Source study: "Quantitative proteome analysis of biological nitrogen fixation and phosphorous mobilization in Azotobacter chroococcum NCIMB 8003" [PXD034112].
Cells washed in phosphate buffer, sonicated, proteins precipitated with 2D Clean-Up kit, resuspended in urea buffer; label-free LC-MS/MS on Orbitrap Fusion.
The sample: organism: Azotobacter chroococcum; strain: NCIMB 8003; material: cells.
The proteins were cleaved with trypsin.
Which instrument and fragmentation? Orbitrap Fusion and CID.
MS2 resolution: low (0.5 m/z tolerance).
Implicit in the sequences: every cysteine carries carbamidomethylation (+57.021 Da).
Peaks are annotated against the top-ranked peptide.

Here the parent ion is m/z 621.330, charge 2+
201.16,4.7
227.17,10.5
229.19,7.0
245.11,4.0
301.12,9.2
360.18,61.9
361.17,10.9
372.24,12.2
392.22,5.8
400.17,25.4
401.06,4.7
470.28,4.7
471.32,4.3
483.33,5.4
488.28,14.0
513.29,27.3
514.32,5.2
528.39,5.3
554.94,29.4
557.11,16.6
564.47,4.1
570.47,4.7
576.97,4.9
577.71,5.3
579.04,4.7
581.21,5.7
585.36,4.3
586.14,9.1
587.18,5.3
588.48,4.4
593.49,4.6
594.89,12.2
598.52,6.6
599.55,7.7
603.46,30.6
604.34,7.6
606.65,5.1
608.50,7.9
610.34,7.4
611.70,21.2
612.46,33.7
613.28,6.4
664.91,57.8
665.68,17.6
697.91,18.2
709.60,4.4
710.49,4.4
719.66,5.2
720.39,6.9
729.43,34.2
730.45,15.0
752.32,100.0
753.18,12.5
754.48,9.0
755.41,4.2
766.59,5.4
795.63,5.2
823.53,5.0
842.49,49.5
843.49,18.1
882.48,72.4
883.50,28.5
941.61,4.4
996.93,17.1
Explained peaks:
y3	360.18
y4	488.28
y6	729.43
y7	842.49
y8	941.61
y10 2+	528.39
b4	301.12
b5	400.17
b6	513.29
b8	754.48
b9	882.48
y2-H2O	245.11
y4-H2O	470.28
b7-H2O	608.50
a5	372.24
b11 2+ or y11-H2O 2+	554.94
p-H2O 2+	612.46
y3 isotope	361.17
b5 isotope	401.06
b6 isotope	514.32
y6 isotope	730.45
b8 isotope	755.41
y7 isotope	843.49
b9 isotope	883.50
Proposed peptide: DAGGVLLKQPED [99%]
Modified residues: none
Calculated mass: 1240.6299 Da
Intensity explained: 51%
Cleavages seen: 6 of 11
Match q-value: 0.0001
Neutral mass: 1240.645 Da
Residues whose order the peaks leave open: D1-A2, L7-K8, P10-D12